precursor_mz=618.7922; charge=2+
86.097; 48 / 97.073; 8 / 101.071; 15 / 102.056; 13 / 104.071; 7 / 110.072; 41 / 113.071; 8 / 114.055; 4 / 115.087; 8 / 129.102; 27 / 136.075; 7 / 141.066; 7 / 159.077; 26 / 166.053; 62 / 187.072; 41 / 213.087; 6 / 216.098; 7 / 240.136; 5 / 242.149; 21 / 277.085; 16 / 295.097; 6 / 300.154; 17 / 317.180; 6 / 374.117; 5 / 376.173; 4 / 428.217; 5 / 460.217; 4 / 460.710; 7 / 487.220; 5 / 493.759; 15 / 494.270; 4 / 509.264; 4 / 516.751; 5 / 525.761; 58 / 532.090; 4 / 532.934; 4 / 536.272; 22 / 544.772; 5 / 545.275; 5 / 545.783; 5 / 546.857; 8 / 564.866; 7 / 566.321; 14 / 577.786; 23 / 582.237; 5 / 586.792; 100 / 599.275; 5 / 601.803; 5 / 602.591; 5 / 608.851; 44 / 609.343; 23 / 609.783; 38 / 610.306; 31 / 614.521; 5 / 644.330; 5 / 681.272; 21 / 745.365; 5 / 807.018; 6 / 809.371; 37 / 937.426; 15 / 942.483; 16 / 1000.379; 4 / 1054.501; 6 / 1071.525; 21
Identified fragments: 86.097 (immonium L/I); 101.071 (immonium Q); 102.056 (immonium E); 159.077 (a(2)); 166.053 (y(1)); 187.072 (b(2)); 242.149 (internal-LQ); 277.085 (y(2)-H2O); 295.097 (y(2)); 300.154 (b(3)); 428.217 (b(4)); 460.217 (y(7)-H2O++); 460.710 (y(7)-NH3++); 493.759 (y(8)-CH4SO++); 516.751 (y(8)-H2O++); 525.761 (y(8)++); 536.272 (b(9)++); 586.792 (prec-CH4SO++); 609.783 (prec-H2O++); 681.272 (y(5)); 809.371 (y(6)); 937.426 (y(7)); 942.483 (b(8)); 1054.501 (b(9)-NH3); 1071.525 (b(9))
Proposed peptide: GELQKKEEEM[Oxidation], secure, 99%
Modified residues: oxidation on M10; Molecular formula: C50H85N13O21S; Bonds covered: 6 of 9; Observed mass: 1235.570 Da; Residues whose order the peaks leave open: G1-E2, K6-E8

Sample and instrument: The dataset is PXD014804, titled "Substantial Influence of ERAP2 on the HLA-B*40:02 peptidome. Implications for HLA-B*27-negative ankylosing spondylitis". Species of origin: Homo sapiens. The sample: strain: HMy2.C1R transfected with HLA-B*40:02; material: B lymphoblastoid cells; extract: HLA class I-bound peptides (W6/32 immunoaffinity, acid elution). The peptides under study were measured in the absence of a protease digestion step. Data were collected with HCD fragmentation on Q Exactive.